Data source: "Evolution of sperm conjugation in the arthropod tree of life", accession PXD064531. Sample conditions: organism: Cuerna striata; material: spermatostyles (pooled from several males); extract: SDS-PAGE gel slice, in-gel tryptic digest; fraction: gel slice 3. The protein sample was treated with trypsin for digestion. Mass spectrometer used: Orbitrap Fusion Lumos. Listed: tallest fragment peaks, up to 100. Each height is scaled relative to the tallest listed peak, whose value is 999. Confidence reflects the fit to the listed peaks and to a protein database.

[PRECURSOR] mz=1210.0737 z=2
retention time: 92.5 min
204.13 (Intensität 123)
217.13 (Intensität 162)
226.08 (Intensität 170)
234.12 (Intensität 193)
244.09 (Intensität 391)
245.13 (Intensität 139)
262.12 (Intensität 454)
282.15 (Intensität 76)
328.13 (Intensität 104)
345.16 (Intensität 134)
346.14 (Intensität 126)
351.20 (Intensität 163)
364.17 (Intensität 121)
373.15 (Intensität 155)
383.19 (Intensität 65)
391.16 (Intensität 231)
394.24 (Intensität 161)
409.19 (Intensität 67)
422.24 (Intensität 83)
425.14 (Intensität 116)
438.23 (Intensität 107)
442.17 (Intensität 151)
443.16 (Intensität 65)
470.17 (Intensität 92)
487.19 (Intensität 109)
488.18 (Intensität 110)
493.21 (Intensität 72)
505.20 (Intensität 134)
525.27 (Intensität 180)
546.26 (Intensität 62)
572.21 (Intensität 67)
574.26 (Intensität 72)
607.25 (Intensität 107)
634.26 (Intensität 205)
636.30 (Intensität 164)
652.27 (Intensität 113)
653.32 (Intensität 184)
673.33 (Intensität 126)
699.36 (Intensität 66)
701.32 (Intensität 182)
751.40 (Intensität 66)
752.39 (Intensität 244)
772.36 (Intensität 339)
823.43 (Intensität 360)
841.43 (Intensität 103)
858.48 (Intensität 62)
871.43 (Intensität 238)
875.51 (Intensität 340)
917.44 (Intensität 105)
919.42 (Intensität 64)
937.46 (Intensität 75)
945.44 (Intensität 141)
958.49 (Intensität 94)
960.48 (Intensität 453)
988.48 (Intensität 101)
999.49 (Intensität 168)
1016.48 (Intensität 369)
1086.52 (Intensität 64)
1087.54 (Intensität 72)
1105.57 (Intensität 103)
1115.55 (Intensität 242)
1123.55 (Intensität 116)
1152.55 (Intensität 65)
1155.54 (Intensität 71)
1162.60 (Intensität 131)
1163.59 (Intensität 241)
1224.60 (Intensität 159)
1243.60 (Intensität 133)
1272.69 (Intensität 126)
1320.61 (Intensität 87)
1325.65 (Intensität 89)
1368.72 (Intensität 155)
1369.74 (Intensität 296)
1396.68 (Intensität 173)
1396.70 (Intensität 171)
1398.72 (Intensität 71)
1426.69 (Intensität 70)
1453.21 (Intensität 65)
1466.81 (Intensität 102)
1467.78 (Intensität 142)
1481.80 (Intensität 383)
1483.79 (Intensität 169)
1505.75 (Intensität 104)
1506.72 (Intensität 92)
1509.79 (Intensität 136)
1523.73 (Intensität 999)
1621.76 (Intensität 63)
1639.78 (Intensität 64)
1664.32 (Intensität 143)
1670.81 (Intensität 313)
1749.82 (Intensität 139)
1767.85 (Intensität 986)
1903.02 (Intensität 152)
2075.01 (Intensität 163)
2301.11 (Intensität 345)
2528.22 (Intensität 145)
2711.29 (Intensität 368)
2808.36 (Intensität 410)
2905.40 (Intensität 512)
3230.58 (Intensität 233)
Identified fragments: y2 at 204.13; y3 at 351.20; y4 at 438.23; y5 at 525.27; y7 at 752.39; y8 at 823.43; y9 at 960.48; y10 at 1123.55; y11 at 1224.60; y12 at 1325.65; y13 at 1426.69; y14 at 1523.73; y15 at 1670.81; y16 at 1767.85; b2 at 244.09; b3 at 391.16; b4 at 505.20; b5 at 652.27; y6-NH3 at 636.30; y14-H2O at 1505.75; y14-NH3 at 1506.72; b2-H2O at 226.08; b3-H2O at 373.15; b4-H2O at 487.19; b5-H2O at 634.26; int FNF at 409.19; int PTTTYH at 701.32
Interpretation: ENFNFPFPTTTYHAVQSSFGK, 0.99
Elemental formula: C113H155N27O33
Calculated monoisotopic mass: 2418.1281 Da
Bonds covered: 17 of 20